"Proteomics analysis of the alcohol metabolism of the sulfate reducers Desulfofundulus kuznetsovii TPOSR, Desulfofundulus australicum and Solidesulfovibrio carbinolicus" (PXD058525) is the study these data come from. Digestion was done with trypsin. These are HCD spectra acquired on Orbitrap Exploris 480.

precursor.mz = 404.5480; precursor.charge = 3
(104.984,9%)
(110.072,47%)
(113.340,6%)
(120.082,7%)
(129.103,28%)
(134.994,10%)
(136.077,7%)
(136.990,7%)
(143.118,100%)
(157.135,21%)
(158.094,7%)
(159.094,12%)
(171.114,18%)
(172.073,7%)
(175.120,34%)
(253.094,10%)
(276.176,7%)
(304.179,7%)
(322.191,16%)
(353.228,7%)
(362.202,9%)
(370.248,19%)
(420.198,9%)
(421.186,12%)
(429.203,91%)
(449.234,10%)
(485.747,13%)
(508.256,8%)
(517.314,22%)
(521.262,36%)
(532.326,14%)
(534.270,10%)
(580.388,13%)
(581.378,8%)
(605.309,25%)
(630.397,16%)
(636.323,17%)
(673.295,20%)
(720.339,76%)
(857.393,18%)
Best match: GLALHDALMDR (0.99)
Mods: none; Cleavages seen: 8 of 10; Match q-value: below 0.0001; Source protein: Electron transfer flavoprotein-ubiquinone oxidoreductase (C3Y92_01770, A0A4P6HHS5); Protein positions: 494-504; Measured neutral mass: 1210.622 Da; Order not fixed by the main ion series: G1-L2, M9-D10
Ion assignments:
175.12 → y1
421.19 → y3
534.27 → y4
605.31 → y5
720.34 → y6
857.39 → y7
429.20 → y7 2+
485.75 → y8 2+
521.26 → y9 2+
171.11 → b2
158.09 → y1-NH3
420.20 → y7-H2O 2+
143.12 → a2
253.09 → internal HD
322.19 → internal ALH
110.07 → immonium H